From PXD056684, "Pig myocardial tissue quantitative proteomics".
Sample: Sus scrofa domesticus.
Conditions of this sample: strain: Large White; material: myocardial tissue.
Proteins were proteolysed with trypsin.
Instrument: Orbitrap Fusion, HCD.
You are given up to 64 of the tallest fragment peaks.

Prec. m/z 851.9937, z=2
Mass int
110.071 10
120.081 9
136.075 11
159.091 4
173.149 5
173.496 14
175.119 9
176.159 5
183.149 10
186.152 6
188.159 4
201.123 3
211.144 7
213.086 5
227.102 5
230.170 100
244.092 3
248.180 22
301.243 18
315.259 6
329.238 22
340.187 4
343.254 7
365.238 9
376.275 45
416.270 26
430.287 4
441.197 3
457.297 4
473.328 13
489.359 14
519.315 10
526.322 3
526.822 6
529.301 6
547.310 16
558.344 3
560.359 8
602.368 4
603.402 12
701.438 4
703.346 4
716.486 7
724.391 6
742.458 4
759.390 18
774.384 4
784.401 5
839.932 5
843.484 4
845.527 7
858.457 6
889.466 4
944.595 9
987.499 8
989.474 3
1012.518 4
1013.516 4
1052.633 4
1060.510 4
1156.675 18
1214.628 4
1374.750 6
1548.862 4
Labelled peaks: {"376.275": "y1 +K[+229.1629]", "489.359": "y2 +L", "603.402": "y3 +N", "716.486": "y4 +L", "845.527": "y5 +E", "944.595": "y6 +V", "1156.675": "y8 +PD", "1374.750": "y10 +SM", "329.238": "b1 +[+229.1629]-V", "416.270": "b2 +S", "547.310": "b3 +M", "759.390": "b5 +PD", "858.457": "b6 +V", "987.499": "b7 +E", "1214.628": "b9 +LN", "529.301": "b3-H2O", "301.243": "a1", "519.315": "a3", "843.484": "precursor-NH3^2+", "213.086": "internal PD", "441.197": "internal PDVE", "230.170": "cleaved tag"}
Peptide call: [+229.1629]-VSMPDVELNLK[+229.1629]
Confidence in the match: secure, 99%
Mods: a TMT 6/10/11-plex tag on the N-terminus and a TMT 6/10/11-plex tag on K11 | Calculated monoisotopic mass: 1701.9741 Da | Matched intensity: 59% | Precursor neutral mass: 1701.973 Da